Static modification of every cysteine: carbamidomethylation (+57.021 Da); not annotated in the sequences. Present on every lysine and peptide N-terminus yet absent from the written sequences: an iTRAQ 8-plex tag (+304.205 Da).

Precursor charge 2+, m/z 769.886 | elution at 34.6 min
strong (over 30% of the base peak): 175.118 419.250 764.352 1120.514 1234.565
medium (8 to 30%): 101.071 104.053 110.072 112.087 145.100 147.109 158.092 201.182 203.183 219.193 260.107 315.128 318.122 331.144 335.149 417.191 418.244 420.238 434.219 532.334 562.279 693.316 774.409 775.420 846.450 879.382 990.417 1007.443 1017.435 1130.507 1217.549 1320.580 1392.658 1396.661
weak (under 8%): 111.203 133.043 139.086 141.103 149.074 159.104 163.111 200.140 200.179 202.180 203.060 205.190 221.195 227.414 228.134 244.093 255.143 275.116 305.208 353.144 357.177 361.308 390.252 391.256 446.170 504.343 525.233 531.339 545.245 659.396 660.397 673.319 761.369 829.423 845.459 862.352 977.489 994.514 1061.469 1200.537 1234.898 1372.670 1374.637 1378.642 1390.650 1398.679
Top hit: NLQDAMQVCR
Match confidence: 99%
Modifications: only the fixed ones
Chemical formula: C55[13C]7H107N20[15N]O20S2
Calculated mass: 1537.7648 Da
Explained intensity: 58%
Bonds covered: 9 of 9
Precursor neutral mass: 1537.757 Da
Residues whose order the peaks leave open: none
What each peak is:
ion	m/z
y(1)	175.12
y(2)	335.15
y(3)	434.22
y(4)	562.28
y(5)	693.32
y(6)	764.35
y(7)	879.38
y(8)	1007.44
y(9)	1120.51
b(1)	419.25
b(2)	532.33
b(3)	660.40
b(4)	775.42
b(5)	846.45
b(6)	977.49
y(1)-NH3	158.09
y(2)-NH3	318.12
y(3)-NH3	417.19
y(4)-NH3	545.25
y(7)-NH3	862.35
y(8)-NH3	990.42
b(5)-NH3	829.42
a(1)	391.26
a(2)	504.34
precursor-NH3(2+)	761.37
internal QV-CO	200.14
internal QV	228.13
internal QD	244.09
internal MQ	260.11
internal QDA	315.13
internal AMQ	331.14
internal LQD	357.18
internal QDAM	446.17
Q immonium	101.07
M immonium	104.05
R-NH3 immonium	112.09
C(cam) immonium	133.04

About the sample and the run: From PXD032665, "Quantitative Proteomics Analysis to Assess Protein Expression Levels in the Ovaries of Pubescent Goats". The sample analysed here came from Capra hircus. The sample: strain: Anhui white goat; material: ovary; itraq mix: prepubertal and pubertal ovaries. Proteolytic enzyme: trypsin. Mass spectrometer used: Q Exactive HF.